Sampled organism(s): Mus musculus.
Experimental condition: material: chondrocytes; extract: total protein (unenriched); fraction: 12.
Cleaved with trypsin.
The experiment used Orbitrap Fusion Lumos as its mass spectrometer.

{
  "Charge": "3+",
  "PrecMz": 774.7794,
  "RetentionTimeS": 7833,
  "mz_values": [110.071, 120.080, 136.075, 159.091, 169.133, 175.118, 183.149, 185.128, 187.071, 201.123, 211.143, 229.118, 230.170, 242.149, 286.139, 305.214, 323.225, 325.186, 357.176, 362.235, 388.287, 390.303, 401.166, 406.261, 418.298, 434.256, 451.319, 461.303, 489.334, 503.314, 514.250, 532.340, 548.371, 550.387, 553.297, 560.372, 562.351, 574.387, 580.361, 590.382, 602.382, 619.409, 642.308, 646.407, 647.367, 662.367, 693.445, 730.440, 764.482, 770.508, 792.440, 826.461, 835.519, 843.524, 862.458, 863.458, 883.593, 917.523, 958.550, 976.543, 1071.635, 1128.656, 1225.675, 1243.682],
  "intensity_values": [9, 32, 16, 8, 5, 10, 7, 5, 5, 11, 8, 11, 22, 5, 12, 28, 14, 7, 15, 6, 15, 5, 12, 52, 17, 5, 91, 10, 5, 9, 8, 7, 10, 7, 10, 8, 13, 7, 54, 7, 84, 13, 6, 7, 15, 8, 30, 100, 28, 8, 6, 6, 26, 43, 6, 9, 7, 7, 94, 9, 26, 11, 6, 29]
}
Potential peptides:
#1 [+304.2071]-TPVQLDLGDMLAALEK[+304.2071], high
Calculated monoisotopic mass: 2321.3162 Da
Explained intensity: 70%
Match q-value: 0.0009
Precursor neutral mass: 2321.316 Da
Assignments: y1 451.319, y2 580.361, y3 693.445, y4 764.482, y5 835.519, b1 406.261, b2 503.314, b3 602.382, b4 730.440, b5 843.524, b6 958.550, b7 1071.635, b8 1128.656, b9 1243.682, y2-H2O 562.351, b9-H2O 1225.675, a3 574.387, LA internal 185.128, LD-CO internal 201.123, LD internal 229.118, QL internal 242.149, DLG internal 286.139, PVQ internal 325.186, QLD internal 357.176, DLGD internal 401.166, PVQLD internal 553.297, cleaved tag 305.214